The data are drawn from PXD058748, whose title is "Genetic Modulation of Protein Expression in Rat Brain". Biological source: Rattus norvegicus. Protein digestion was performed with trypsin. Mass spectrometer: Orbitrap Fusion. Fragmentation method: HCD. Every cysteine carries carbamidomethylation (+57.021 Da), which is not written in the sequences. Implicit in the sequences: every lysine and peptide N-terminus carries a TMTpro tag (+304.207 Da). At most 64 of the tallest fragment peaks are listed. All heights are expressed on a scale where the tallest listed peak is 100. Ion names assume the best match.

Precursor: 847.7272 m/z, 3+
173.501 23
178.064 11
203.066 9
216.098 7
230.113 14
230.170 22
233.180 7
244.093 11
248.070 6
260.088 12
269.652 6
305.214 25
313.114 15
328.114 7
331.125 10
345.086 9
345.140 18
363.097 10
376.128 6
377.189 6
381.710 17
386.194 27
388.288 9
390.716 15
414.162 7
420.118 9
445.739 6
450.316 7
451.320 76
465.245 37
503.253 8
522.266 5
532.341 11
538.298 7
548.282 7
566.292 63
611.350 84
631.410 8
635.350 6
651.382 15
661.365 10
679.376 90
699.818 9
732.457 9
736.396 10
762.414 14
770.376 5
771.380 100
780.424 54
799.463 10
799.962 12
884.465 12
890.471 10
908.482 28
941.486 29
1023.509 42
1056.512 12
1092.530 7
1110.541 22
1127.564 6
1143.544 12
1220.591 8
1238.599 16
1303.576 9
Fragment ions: 771.380 [y3+]; 679.376 [b3+]; 611.350 [y2+]; 451.320 [y1+]; 566.292 [b2+]; 780.424 [b4+]; 1023.509 [b6+]; 465.245 [b1+]; 941.486 [y5+]; 908.482 [b5+]; 386.194 [y3++]; 305.214 [tag ion]; 1110.541 [b7+]; 345.140 [internal TQD]; 1238.599 [b8+]; 313.114 [internal QDS-H2O]; 651.382 [a3+]; 762.414 [b4-H2O+]; 230.113 [internal TQ]; 1056.512 [y6+]; 260.088 [internal SDG]; 1143.544 [y7+]; 884.465 [y4+]; 244.093 [internal QD]; 661.365 [b3-H2O+]; 363.097 [internal CSD]; 890.471 [b5-H2O+]; 331.125 [internal QDS]; 1303.576 [y8+]; 420.118 [internal CSDG]; 345.086 [internal CSD-H2O]; 203.066 [internal DS]; 1220.591 [b8-H2O+]; 548.282 [b2-H2O+]; 216.098 [internal SQ]; 538.298 [a2+]; 1092.530 [b7-H2O+]; 376.128 [internal SQC]; 248.070 [internal CS]
Leading candidate: CTLTQDSQCSDGLCCK
Confidence in the match: 99%
PTMs: only the fixed ones; Elemental formula: C88[13C]14H171N25[15N]4O37S4; Monoisotopic mass: 2540.1625 Da; Mass error: -1.1 ppm; Share of listed intensity explained: 80%; Backbone bonds with an ion: 15 of 15; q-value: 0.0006; Precursor neutral mass: 2540.160 Da